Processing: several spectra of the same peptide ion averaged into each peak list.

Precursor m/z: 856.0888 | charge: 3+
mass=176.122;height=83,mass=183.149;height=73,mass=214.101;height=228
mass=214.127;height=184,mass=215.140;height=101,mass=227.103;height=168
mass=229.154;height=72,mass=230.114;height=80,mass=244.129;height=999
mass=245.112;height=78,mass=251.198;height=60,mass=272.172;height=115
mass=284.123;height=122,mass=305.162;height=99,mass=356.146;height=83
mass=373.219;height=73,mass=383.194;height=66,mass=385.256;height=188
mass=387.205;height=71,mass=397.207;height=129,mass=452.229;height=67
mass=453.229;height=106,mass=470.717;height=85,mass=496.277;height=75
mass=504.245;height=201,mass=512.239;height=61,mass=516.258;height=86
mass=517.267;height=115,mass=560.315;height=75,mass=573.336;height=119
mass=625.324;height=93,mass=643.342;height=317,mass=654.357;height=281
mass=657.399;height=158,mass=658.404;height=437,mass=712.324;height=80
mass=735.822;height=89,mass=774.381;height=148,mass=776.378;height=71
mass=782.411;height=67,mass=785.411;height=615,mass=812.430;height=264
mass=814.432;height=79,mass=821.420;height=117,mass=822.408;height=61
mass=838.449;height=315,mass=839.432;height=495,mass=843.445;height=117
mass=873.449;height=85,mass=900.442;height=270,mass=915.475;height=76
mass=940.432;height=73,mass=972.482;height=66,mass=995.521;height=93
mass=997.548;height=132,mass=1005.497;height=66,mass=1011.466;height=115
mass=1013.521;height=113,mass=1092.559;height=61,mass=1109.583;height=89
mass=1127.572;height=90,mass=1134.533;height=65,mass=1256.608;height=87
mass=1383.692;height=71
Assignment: SVPEETSPAVEALENLDPDSLTPR
Confidence: probable, 90%
Could also be: none in contention
Chemical formula: C109H176N28O43
Bond coverage: 8 of 23
From protein: DNA mismatch repair protein MutS (mutS, P23909)
Position in protein: 817-840
Organism: Escherichia coli
Assigned peaks: 272.172 = y2; 373.219 = y3; 573.336 = y5; 785.411 = y7; 900.442 = y8; 1013.521 = y9; 1127.572 = y10; 1256.608 = y11; 995.521 = y9-18; 776.378 = y14-18^2; 712.324 = b7-18

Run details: The sample was prepared from Escherichia coli. The data were collected using HCD fragmentation.